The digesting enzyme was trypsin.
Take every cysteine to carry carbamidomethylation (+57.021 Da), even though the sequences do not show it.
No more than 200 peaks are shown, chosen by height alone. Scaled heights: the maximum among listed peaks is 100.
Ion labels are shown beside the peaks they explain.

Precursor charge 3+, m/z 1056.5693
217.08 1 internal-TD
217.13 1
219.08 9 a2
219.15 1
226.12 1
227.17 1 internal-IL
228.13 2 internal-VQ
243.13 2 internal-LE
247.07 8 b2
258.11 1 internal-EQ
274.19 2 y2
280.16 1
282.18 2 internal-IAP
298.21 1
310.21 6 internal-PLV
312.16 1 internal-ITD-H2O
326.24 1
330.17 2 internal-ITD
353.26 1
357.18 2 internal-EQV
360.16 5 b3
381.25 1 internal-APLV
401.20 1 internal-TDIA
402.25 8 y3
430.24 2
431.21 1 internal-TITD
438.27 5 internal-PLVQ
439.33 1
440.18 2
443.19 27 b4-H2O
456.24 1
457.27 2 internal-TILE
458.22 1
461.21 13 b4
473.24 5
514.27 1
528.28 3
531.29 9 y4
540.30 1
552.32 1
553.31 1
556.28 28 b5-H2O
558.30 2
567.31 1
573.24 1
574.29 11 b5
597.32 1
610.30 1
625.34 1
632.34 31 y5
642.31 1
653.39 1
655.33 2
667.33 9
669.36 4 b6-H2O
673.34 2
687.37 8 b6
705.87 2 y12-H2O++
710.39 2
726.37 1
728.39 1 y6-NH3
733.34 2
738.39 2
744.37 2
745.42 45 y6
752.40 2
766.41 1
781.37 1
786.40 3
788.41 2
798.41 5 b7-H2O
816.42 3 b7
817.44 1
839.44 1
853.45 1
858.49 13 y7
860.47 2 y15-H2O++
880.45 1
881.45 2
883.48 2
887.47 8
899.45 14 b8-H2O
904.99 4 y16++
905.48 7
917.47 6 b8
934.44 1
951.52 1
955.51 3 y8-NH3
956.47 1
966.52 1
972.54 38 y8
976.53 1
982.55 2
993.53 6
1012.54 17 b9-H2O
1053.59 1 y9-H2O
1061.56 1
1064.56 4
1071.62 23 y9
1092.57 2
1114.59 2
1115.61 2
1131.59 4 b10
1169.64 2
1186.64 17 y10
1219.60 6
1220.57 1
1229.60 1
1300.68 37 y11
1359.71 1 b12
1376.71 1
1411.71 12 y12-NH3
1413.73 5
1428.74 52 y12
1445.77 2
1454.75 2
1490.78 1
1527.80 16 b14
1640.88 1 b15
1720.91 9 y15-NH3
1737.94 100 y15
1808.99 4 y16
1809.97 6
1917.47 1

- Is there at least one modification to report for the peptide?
  The answer is no.

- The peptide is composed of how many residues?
  Its length is 28 residues.

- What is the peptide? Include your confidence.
    DMLTILETITDIAPLVQNDVNILTEQVR 0.99

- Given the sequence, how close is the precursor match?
  The computed m/z is 1056.5671; the error is therefore +2.1 ppm.

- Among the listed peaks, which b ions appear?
  b2, b3, b4, b5, b6, b7, b8, b10, b12, b14 and b15.

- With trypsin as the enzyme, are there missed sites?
  No site was missed.

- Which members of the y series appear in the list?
  y2, y3, y4, y5, y6, y7, y8, y9, y10, y11, y12, y15 and y16.